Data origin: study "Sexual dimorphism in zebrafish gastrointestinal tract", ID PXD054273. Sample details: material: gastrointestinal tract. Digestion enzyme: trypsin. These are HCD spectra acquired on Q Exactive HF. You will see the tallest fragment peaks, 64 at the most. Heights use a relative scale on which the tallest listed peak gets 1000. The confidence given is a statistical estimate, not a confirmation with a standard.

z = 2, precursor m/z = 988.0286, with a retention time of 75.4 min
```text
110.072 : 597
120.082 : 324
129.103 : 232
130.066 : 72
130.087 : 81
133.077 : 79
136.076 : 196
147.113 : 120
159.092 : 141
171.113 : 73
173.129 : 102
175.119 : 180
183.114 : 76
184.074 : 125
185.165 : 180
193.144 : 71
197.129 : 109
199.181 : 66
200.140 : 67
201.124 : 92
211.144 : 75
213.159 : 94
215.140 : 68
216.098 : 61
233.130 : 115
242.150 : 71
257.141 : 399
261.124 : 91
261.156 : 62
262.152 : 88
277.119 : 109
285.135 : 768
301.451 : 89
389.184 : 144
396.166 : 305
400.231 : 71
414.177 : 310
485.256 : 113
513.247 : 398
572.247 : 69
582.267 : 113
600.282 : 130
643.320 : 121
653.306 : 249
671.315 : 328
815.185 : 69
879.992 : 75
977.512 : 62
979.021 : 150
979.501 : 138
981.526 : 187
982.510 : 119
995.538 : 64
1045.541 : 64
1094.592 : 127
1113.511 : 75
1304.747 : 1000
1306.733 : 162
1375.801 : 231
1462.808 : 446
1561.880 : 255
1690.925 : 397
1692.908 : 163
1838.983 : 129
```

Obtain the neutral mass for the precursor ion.
It is 1974.043 Da, since (m/z − 1.00728) × 2 gives that value.

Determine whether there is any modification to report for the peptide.
No modifications to list.

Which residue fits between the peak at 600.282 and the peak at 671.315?
The two peaks differ by 71.033; this matches alanine (A), residue mass 71.037.

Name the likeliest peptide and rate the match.
HFEVSAPLIFQTVMISR (0.99)

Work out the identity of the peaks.
| m/z | ion |
|---|---|
| 175.12 | y(1) |
| 262.15 | y(2) |
| 981.53 | y(8) |
| 1094.59 | y(9) |
| 1304.75 | y(11) |
| 1375.80 | y(12) |
| 1462.81 | y(13) |
| 1561.88 | y(14) |
| 1690.93 | y(15) |
| 285.14 | b(2) |
| 414.18 | b(3) |
| 513.25 | b(4) |
| 600.28 | b(5) |
| 671.32 | b(6) |
| 396.17 | b(3)-H2O |
| 582.27 | b(5)-H2O |
| 653.31 | b(6)-H2O |
| 257.14 | a(2) |
| 485.26 | a(4) |
| 643.32 | a(6) |
| 979.02 | precursor-H2O^2 |
| 979.50 | precursor-NH3^2 |
| 173.13 | internal-TV-CO |
| 183.11 | internal-TV-H2O |
| 201.12 | internal-TV |
| 211.14 | internal-PL |
| 277.12 | internal-FE |
| 110.07 | immonium H |
| 120.08 | immonium F |

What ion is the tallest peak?
The signal at m/z 1304.747 corresponds to y(11), namely the last 11 residues (PLIFQTVMISR), charge 1+.

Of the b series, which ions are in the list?
b2, b3, b4, b5 and b6.

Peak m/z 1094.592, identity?
It is y(9) at m/z 1094.592: the last 9 residues (IFQTVMISR), charge 1+.

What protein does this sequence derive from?
Ester hydrolase C11orf54 homolog (zgc:85789, Q6NWE0), residues 244 to 260.